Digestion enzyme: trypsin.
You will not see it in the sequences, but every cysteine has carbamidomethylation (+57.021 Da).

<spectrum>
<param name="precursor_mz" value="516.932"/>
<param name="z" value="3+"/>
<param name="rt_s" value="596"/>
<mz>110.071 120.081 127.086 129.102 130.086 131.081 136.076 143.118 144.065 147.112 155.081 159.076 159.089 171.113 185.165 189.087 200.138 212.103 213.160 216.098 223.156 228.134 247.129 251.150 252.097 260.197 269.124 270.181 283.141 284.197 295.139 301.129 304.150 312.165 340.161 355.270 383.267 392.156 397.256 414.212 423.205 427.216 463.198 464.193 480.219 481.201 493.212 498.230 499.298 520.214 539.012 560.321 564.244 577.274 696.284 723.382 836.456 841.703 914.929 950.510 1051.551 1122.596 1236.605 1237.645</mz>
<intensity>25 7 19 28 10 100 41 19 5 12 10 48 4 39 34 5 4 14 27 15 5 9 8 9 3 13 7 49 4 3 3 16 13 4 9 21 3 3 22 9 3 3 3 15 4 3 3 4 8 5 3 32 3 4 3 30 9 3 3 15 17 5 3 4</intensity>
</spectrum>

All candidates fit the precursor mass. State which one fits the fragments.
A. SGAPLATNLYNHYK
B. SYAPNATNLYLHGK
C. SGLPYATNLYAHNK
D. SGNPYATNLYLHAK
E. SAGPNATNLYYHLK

E, SAGPNATNLYYHLK. For the b and y ions, the match counts are 2 for A, 1 for B, 2 for C, 1 for D and 11 for E.

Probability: 99%
Fragment matches: 110.071 imm H, 127.086 int(GP-CO), 129.102 y1-H2O, 130.086 y1-NH3, 131.081 a2, 136.076 imm Y, 147.112 y1, 155.081 int(GP), 159.076 b2, 200.138 int(NL-CO), 212.103 int(PN), 216.098 b3, 223.156 int(HL-CO), 228.134 int(NL), 251.150 int(HL), 260.197 y2, 269.124 int(GPN), 283.141 int(PNA), 295.139 b4-H2O, 301.129 int(YH), 340.161 int(AGPN), 397.256 y3, 414.212 int(YHL), 464.193 int(YYH), 480.219 b6-H2O, 481.201 b6-NH3, 498.230 b6, 560.321 y4, 577.274 int(LYYH), 723.382 y5, 950.510 y7, 1051.551 y8, 1122.596 y9